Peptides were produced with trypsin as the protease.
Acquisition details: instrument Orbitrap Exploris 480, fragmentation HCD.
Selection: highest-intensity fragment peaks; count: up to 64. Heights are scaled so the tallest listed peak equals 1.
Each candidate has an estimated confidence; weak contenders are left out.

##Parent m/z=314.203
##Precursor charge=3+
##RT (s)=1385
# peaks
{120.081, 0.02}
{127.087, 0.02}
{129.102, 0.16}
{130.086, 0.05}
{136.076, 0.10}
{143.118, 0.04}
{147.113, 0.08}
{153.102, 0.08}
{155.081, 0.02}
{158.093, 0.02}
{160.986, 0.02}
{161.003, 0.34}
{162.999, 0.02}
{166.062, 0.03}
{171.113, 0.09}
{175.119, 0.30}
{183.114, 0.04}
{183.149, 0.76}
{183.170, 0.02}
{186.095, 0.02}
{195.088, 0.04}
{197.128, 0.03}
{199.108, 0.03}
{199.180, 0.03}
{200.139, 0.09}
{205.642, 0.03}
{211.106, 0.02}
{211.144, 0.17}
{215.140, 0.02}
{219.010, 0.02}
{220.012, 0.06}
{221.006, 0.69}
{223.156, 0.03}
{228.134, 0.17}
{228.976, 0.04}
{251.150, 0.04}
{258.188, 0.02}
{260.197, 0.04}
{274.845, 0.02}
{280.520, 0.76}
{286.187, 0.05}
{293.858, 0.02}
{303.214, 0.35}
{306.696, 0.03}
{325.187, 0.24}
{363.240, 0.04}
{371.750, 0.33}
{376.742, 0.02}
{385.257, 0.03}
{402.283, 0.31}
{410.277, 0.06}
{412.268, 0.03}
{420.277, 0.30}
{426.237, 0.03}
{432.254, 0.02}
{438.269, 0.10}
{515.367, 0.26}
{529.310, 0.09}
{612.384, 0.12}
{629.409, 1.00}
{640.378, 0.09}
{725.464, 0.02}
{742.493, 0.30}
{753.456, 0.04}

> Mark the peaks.
y1-NH3 = 158.09, a2 = 171.11, y1 = 175.12, internal-PI-CO = 183.15, b2 = 199.11, internal-IN-CO = 200.14, internal-PI = 211.14, internal-IN = 228.13, y4++ = 258.19, y7+++ = 280.52, y2-NH3 = 286.19, y2 = 303.21, y5-NH3++ = 306.70, internal-PIN = 325.19, y6-NH3++ = 363.24, y6++ = 371.75, y3-NH3 = 385.26, y3 = 402.28, y7++ = 420.28, b4 = 426.24, internal-PINI = 438.27, y4 = 515.37, y5-NH3 = 612.38, y5 = 629.41, y6-NH3 = 725.46, y6 = 742.49

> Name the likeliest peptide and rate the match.
- TPINIVKR [firm]